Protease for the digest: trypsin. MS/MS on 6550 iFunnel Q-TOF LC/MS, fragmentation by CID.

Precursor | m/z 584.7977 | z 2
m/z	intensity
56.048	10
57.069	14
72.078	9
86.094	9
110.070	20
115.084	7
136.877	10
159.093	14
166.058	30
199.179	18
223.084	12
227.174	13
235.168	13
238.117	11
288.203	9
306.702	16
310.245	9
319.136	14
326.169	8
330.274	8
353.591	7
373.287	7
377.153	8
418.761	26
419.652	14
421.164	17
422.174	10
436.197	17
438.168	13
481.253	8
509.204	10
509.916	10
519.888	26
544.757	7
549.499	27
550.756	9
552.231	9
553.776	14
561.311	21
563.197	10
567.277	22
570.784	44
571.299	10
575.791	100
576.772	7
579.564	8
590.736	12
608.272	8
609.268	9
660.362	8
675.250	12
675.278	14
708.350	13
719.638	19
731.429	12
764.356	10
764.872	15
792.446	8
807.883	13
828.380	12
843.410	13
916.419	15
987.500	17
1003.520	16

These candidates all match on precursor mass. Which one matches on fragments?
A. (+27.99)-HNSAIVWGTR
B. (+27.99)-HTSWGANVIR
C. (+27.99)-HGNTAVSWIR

C

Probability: 85%
Peaks accounted for:
- 288.203: y2
- 561.311: y4
- 660.362: y5
- 731.429: y6
- 1003.520: y9
- 166.058: b1
- 223.084: b2
- 438.168: b4
- 509.204: b5
- 608.272: b6
- 575.791: precursor-H2O²⁺
- 72.078: immonium V
- 86.094: immonium L/I
- 110.070: immonium H
- 159.093: immonium W